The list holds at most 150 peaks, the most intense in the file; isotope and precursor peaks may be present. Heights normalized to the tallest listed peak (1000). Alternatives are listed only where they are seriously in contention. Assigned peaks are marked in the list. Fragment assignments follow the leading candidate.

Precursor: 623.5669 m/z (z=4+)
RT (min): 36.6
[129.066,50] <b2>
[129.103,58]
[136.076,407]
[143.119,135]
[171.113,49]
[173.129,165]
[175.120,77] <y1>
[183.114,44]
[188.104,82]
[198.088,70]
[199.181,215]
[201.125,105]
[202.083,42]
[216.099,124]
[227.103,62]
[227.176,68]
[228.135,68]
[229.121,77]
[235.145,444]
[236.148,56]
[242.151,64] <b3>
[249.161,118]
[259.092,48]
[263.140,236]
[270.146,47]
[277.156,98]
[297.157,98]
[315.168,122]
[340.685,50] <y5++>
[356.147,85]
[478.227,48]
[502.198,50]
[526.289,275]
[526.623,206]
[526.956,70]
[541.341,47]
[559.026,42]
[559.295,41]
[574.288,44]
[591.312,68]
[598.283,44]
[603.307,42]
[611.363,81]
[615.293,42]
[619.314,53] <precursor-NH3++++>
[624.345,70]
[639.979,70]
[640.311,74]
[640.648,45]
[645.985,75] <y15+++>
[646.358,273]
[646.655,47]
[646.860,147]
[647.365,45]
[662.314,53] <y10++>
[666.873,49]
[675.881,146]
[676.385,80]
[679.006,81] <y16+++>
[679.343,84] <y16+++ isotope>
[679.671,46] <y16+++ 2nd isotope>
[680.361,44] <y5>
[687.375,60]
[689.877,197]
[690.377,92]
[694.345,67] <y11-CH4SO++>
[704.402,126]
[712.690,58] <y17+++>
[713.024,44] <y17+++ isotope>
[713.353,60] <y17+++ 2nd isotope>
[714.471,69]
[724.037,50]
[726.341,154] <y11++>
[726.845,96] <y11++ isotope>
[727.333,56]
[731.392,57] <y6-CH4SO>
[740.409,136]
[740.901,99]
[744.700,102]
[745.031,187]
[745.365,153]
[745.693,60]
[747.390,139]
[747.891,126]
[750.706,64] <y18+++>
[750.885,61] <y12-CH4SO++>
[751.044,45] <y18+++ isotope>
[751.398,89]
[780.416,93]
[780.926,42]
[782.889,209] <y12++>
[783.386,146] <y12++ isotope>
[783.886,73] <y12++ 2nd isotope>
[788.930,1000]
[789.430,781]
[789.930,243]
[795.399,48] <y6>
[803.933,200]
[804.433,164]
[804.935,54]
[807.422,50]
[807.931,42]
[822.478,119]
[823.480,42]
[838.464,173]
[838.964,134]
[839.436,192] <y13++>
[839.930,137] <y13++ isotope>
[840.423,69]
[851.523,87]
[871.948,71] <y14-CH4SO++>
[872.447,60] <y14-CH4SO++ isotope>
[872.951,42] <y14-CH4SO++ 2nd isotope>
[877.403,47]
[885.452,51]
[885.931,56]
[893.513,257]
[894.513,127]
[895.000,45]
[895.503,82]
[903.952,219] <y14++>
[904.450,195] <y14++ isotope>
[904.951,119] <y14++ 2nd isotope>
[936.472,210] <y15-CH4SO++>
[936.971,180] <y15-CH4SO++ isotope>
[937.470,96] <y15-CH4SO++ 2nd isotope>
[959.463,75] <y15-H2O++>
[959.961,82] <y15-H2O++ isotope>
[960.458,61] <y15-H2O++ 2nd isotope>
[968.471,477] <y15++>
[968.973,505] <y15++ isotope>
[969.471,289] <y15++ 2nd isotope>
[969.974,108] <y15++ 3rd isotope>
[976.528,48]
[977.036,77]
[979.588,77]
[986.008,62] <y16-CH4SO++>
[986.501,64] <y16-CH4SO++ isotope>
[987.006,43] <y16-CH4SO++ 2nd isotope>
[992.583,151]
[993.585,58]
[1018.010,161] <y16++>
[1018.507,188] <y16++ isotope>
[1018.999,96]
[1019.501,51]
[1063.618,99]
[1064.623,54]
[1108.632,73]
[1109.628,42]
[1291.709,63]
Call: AGINTVEELIQRNEEDMM[Oxidation]KVR
Estimated probability: 0.60
Alternatives: AGINTVEELIQRNEEDM[Oxidation]MKVR 0.40
The site of the modification is ambiguous.
From protein: DNA-directed RNA polymerase subunit alpha (rpoA, A0A1M6GAI9)
Observed mass: 2490.238 Da
Probable co-eluting peptide: LINSLYIVPEELEQHNLKLAR, 4+, precursor 623.85. Ions: b2 227.176, b5 541.341, b6 704.402, y6 714.471, y7 851.523, y8 979.588, y9 1108.632

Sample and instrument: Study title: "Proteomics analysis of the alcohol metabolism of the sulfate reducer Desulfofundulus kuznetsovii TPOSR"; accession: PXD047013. Source species: Desulfofundulus sp. TPOSR. Sample details: strain: TPOSR (DSM 110707); genome: GCF_011393055.1; material: cells; treatment: lactate (20 mM) as electron donor; time: mid-exponential phase. Enzyme used for proteolysis: trypsin. Instrument used: Orbitrap Exploris 480. Fragmentation used: HCD.